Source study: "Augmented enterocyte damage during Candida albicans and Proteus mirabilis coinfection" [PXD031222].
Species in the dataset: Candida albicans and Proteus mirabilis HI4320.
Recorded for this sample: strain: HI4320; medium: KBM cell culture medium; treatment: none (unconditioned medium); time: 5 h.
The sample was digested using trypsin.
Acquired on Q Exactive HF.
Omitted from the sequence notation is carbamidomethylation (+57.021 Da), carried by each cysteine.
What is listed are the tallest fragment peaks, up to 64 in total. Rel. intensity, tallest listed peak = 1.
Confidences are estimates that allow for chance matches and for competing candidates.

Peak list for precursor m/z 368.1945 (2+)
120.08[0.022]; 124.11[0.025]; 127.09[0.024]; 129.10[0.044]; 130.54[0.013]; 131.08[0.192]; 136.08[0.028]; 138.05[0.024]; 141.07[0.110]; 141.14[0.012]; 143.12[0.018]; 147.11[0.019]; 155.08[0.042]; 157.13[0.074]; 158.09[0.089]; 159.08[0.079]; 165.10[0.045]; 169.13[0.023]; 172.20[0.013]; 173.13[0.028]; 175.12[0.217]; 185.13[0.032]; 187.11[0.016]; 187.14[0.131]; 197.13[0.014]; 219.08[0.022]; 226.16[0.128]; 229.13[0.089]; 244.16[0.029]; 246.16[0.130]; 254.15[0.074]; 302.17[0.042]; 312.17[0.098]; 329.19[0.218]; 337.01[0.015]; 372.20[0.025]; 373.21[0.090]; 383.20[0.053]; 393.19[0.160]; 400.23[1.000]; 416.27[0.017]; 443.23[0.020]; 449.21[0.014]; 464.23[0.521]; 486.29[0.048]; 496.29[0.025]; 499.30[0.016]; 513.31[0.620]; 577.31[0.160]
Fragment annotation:
175.12: y1 +R
246.16: y2 +A
393.19: y3 +M(+15.99)
464.23: y4 +A
577.31: y5 +I
159.08: b2 +GT
158.09: y1-NH3
229.13: y2-NH3
329.19: y3-CH4SO
400.23: y4-CH4SO
513.31: y5-CH4SO
141.07: b2-H2O
254.15: b3-H2O
131.08: a2
244.16: a3
Putative IDs:
1. GTIAM(+15.99)AR (low)
2. GTLAM(+15.99)AR (low)
These differ only by I and L, which have the same mass.